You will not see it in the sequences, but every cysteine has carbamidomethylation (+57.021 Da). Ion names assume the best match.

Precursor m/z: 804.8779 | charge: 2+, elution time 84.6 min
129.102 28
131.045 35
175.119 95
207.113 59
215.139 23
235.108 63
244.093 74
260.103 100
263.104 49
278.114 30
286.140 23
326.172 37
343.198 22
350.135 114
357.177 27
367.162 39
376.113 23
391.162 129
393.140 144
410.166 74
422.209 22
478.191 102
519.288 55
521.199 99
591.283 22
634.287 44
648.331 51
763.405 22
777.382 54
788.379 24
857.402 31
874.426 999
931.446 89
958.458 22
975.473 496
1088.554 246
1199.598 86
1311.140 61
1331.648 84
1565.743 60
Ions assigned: 175.119 y1 +R, 519.288 y4 +SKE, 648.331 y5 +E, 874.426 y7 +PE, 975.473 y8 +T, 1088.554 y9 +L, 1331.648 y11 +DQ, 131.045 b1 +[Carbamyl]-S, 278.114 b2 +F, 393.140 b3 +D, 521.199 b4 +Q, 634.287 b5 +L, 857.402 y7-NH3, 1199.598 y10-NH3, 260.103 b2-H2O, 215.139 int LT, 235.108 int FD-CO, 244.093 int DQ, 263.104 int FD, 343.198 int QLT, 357.177 int DQL, 391.162 int FDQ
Plausible peptides:
1. [Carbamyl]-SFDQLTPEESKER: probable, 90%
Explained intensity: 77%
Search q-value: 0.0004
Protein: Calumenin (Calu, A6IEC6)
Residues: 60-72
Organism: Rattus norvegicus
Measured neutral mass: 1607.741 Da

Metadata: Source organism: Rattus norvegicus. The digestion used trypsin. Measured on Q Exactive.